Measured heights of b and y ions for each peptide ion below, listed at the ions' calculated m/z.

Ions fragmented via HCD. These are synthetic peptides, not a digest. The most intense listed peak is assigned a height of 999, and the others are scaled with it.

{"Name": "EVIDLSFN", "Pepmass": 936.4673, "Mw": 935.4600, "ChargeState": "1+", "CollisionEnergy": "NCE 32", "peaks": {"229.118": [999, "b2"],"457.229": [739, "b4"],"342.202": [290, "b3"],"280.129": [270, "y2"],"133.061": [140, "y1"],"570.313": [90, "b5"],"367.161": [80, "y3"],"657.345": [70, "b6"],"480.245": [40, "y4"]}}

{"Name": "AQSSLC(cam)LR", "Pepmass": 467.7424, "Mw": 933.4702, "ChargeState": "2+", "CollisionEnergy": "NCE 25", "peaks": {"735.382": [999, "y6"],"200.103": [400, "b2"],"648.350": [160, "y5"],"448.234": [90, "y3"],"561.318": [60, "y4"],"287.135": [50, "b3"],"175.119": [30, "y1"],"432.224": [30, "y7^2"],"288.203": [20, "y2"]}}

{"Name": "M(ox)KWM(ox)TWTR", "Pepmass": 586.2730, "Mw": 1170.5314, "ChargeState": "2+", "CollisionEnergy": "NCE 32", "peaks": {"896.408": [999, "y6"],"710.329": [460, "y5"],"563.294": [329, "y4"],"276.138": [315, "b2"],"175.119": [276, "y1"],"512.755": [237, "y7^2"],"462.217": [223, "b3"],"276.167": [105, "y2"],"1024.503": [79, "y7"],"448.708": [66, "y6^2"]}}

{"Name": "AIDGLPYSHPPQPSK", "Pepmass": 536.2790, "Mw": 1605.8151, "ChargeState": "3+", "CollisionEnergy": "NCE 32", "peaks": {"569.288": [999, "y10^2"],"653.362": [619, "y6"],"1137.569": [290, "y10"],"331.198": [250, "y3"],"711.854": [240, "y13^2"],"185.128": [190, "b2"],"877.453": [120, "y8"],"357.177": [100, "b4"],"790.421": [80, "y7"],"1040.516": [70, "y9"],"556.309": [60, "y5"],"147.113": [50, "y1"],"300.155": [40, "b3"],"439.230": [40, "y8^2"],"625.830": [40, "y11^2"],"234.145": [30, "y2"],"520.762": [30, "y9^2"],"395.714": [20, "y7^2"]}}

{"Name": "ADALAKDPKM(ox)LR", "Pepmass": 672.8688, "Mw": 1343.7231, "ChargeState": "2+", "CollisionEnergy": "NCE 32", "peaks": {"660.386": [999, "y5"],"258.108": [679, "b3"],"579.837": [519, "y10^2"],"371.193": [380, "b4"],"487.776": [380, "y8^2"],"685.352": [340, "b7"],"775.413": [300, "y6"],"974.545": [260, "y8"],"175.119": [220, "y1"],"544.318": [220, "y9^2"],"187.071": [180, "b2"],"903.508": [180, "y7"],"452.258": [160, "y7^2"]}}

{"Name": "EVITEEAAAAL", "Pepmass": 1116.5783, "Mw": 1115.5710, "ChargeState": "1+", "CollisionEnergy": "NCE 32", "peaks": {"772.372": [999, "b7"],"843.409": [779, "b8"],"229.118": [629, "b2"],"701.335": [519, "b6"],"572.293": [390, "b5"],"342.202": [380, "b3"],"914.447": [300, "b9"]}}

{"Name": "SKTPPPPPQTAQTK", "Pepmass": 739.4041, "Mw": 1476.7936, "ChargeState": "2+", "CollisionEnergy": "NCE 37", "peaks": {"967.521": [999, "y9"],"532.790": [709, "y10^2"],"484.264": [629, "y9^2"],"870.468": [619, "y8"],"1064.573": [569, "y10"],"435.738": [549, "y8^2"],"581.317": [380, "y11^2"],"216.134": [300, "b2"],"773.415": [270, "y7"],"1161.626": [160, "y11"],"317.182": [150, "b3"],"387.211": [100, "y7^2"],"248.160": [90, "y2"],"548.304": [60, "y5"],"147.113": [50, "y1"],"376.219": [20, "y3"],"414.235": [20, "b4"],"447.256": [20, "y4"],"676.362": [20, "y6"],"1262.674": [10, "y12"]}}